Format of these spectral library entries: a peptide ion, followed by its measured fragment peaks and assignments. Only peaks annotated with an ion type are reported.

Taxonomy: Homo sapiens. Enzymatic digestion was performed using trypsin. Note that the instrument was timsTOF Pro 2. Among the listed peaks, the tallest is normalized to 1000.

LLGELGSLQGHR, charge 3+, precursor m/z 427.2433
369.197:393 = y3
377.698:61 = y7++
425.236:96 = y8-H2O++
610.335:396 = y5
697.381:559 = y6
736.385:73 = y7-H2O
754.390:1000 = y7
867.476:542 = y8
978.512:93 = y9-H2O
996.520:75 = y9
Confidence: 99%

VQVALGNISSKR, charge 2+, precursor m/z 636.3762
228.138:43 = b2
299.172:82 = internal QVA
327.204:246 = b3
398.236:169 = b4
473.276:51 = y9++
477.279:57 = y4
568.345:64 = b6
586.845:153 = y11++
682.387:114 = b7
704.399:264 = y6
744.399:138 = y7-NH3
761.429:576 = y7
874.504:77 = y8
928.516:64 = y9-NH3
945.553:1000 = y9
1026.608:75 = y10-H2O
1044.609:80 = y10
1154.648:356 = y11-H2O
Confidence: 99%

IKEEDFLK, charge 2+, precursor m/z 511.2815
353.221:73 = b3-H2O
482.262:102 = b4-H2O
500.273:204 = b4
502.270:71 = parent-H2O++
522.291:222 = y4
597.294:136 = b5-H2O
615.298:461 = b5
633.332:120 = y5-H2O
651.336:156 = y5
762.365:226 = b6
780.379:600 = y6
1021.551:1000 = parent
Confidence: 98%